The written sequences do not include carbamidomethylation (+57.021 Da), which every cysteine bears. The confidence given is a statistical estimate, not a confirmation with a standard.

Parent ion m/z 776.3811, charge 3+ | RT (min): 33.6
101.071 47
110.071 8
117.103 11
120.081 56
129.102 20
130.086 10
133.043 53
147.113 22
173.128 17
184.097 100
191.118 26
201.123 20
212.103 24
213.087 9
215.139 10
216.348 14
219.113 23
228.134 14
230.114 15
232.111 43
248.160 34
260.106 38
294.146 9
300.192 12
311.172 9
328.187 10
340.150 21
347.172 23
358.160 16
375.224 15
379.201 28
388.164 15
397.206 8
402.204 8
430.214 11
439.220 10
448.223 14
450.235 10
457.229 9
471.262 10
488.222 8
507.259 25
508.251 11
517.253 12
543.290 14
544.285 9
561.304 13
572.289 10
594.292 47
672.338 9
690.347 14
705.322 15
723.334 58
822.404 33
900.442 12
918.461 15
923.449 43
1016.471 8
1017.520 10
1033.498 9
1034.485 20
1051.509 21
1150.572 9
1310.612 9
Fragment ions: 147.113 y1 +K | 248.160 y2 +T | 379.201 y3 +M | 450.235 y4 +A | 507.259 y5 +G | 594.292 y6 +S | 723.334 y7 +E | 822.404 y8 +V | 923.449 y9 +T | 1051.509 y10 +Q | 1150.572 y11 +V | 1310.612 y12 +C | 219.113 b2 +FA | 347.172 b3 +Q | 448.223 b4 +T | 561.304 b5 +L | 690.347 b6 +E | 918.461 b7 +K[+100.0160] | 1017.520 b8 +V | 129.102 y1-18 | 130.086 y1-17 | 705.322 y7-18 | 1033.498 y10-18 | 1034.485 y10-17 | 517.253 y10-18^2+ | 430.214 b4-18 | 543.290 b5-18 | 672.338 b6-18 | 900.442 b7-18 | 191.118 a2 | 173.128 internal TV-28 | 201.123 internal TV | 212.103 internal QT-18 | 215.139 internal TL | 228.134 internal VQ | 230.114 internal QT | 232.111 internal VC-28 | 260.106 internal VC | 300.192 internal K[+100.0160]V-28 | 328.187 internal K[+100.0160]V | 340.150 internal EK[+100.0160]-18 | 358.160 internal EK[+100.0160] | 388.164 internal CVQ | 439.220 internal EK[+100.0160]V-18 | 457.229 internal EK[+100.0160]V | 572.289 internal TLEK[+100.0160] | 101.071 imm(Q) | 120.081 imm(F) | 133.043 imm(C(cam))
Peptide: FAQTLEK[+100.0160]VCVQTVESGAMTK
Certainty: 0.99
Modifications: succinylation on K7; Calculated monoisotopic mass: 2326.1185 Da; Precursor mass error: +1.3 ppm; Bond coverage: 18 of 19; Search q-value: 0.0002; Neutral mass: 2326.121 Da

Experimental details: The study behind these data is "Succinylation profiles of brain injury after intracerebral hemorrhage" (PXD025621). The sample is from Mus musculus. Cleavage enzyme: trypsin. The instrument in this experiment was Q Exactive HF; ions were fragmented by HCD.